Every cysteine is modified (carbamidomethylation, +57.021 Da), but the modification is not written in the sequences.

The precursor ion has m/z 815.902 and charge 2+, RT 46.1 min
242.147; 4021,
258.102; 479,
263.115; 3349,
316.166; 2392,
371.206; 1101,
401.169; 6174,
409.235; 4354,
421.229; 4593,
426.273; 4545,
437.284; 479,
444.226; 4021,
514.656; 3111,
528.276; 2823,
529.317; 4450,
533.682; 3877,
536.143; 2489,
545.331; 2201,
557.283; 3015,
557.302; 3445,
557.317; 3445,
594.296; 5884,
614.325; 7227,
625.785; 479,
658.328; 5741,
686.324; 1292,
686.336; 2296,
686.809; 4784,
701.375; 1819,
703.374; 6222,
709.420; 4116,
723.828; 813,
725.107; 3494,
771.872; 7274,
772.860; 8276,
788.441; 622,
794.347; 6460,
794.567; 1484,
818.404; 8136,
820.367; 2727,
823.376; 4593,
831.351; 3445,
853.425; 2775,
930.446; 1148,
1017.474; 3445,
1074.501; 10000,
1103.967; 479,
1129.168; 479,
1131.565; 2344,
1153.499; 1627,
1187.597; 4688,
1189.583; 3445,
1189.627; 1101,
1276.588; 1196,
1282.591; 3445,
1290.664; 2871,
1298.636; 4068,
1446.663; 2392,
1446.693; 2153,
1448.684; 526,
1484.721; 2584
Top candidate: AIMQLGSIMEHCIK
Estimated confidence: 99%
Modified residues: only the fixed ones
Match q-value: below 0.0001
Measured neutral mass: 1629.789 Da
Residues the ladder does not order: A1-I2, I8-M9, H11-I13
Peak identities: 316.166 b3 | 444.226 b4 | 529.317 a5 | 557.283 y4 | 557.317 b5 | 594.296 y10^2+ | 614.325 b6 | 658.328 y11^2+ | 686.324 y5 | 701.375 b7 | 771.872 y13-17^2+ | 930.446 y7 | 1017.474 y8 | 1074.501 y9 | 1187.597 y10 | 1298.636 y11-17 | 1446.693 y12 | 1484.721 b13

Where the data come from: Sample details: organism: Macaca fascicularis; material: sperm. The proteins underwent trypsin digestion. MS instrument: timsTOF Pro.